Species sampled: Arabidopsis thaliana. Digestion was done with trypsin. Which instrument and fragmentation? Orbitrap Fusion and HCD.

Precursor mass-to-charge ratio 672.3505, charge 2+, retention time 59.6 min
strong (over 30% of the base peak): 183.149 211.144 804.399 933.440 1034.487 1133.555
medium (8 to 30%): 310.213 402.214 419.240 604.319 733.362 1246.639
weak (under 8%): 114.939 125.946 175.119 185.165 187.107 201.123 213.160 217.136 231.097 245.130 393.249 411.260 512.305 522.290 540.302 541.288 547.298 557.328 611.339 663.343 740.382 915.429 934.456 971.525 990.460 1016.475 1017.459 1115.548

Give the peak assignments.
175.119 is y1 | 183.149 is a2 | 185.165 is int. LV-CO | 201.123 is int. VT | 211.144 is b2 | 213.160 is int. LV | 231.097 is int. TE | 245.130 is int. PF | 310.213 is b3 | 393.249 is b4-H2O | 402.214 is y3-NH3 | 411.260 is b4 | 419.240 is y3 | 512.305 is a5 | 522.290 is b5-H2O | 540.302 is b5 | 547.298 is y4 | 604.319 is y5 | 611.339 is b6 | 663.343 is precursor-H2O++ | 733.362 is y6 | 740.382 is b7 | 804.399 is y7 | 915.429 is y8-H2O | 933.440 is y8 | 1016.475 is y9-H2O | 1017.459 is y9-NH3 | 1034.487 is y9 | 1115.548 is y10-H2O | 1133.555 is y10 | 1246.639 is y11

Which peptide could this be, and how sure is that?
1. PLVTEAEGQPFR (99%)

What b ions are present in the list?
b2, b3, b4, b5, b6 and b7.

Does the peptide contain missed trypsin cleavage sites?
No, none.